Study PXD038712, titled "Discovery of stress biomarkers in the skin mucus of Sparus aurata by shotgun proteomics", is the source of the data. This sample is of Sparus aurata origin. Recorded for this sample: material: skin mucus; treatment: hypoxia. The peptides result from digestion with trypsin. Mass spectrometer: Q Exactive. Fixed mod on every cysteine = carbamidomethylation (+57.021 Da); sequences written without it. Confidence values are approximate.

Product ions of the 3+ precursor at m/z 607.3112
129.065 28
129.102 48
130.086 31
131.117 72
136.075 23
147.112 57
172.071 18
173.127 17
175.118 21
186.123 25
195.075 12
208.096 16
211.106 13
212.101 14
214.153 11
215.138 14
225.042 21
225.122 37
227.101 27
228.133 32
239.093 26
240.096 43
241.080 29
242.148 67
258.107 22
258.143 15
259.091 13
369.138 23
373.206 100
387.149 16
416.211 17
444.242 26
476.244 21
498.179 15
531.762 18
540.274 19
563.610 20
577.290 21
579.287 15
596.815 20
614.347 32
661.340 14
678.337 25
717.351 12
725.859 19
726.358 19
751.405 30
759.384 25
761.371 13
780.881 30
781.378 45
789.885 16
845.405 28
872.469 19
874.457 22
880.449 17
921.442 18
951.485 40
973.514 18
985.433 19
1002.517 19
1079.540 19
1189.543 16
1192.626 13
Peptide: IQQEELQAEHGLAPEK, 0.99
Modified residues: none | Formula: C78H126N22O28 | Calculated mass: 1818.9112 Da | Matched intensity: 61% | Cleavages seen: 12 of 15 | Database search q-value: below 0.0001 | Taxon: Sparus aurata | Observed mass: 1818.912 Da
Assignments:
| m/z | ion |
|---|---|
| 147.112 | y1 |
| 373.206 | y3 |
| 444.242 | y4 |
| 614.347 | y6 |
| 751.405 | y7 |
| 880.449 | y8 |
| 951.485 | y9 |
| 476.244 | y9(2+) |
| 1079.540 | y10 |
| 540.274 | y10(2+) |
| 1192.626 | y11 |
| 596.815 | y11(2+) |
| 661.340 | y12(2+) |
| 725.859 | y13(2+) |
| 789.885 | y14(2+) |
| 242.148 | b2 |
| 129.102 | y1-H2O |
| 130.086 | y1-NH3 |
| 258.143 | y2-H2O |
| 531.762 | y10-NH3(2+) |
| 717.351 | y13-NH3(2+) |
| 780.881 | y14-H2O(2+) |
| 781.378 | y14-NH3(2+) |
| 845.405 | y15-NH3(2+) |
| 225.122 | b2-NH3 |
| 1189.543 | b10-NH3 |
| 214.153 | a2 |
| 227.101 | int. PE |
| 240.096 | int. QE-H2O |
| 241.080 | int. EE-H2O |
| 258.107 | int. QE |
| 259.091 | int. EE |
| 369.138 | int. QEE-H2O |
| 387.149 | int. QEE |
| 726.358 | y13(2+) iso1 |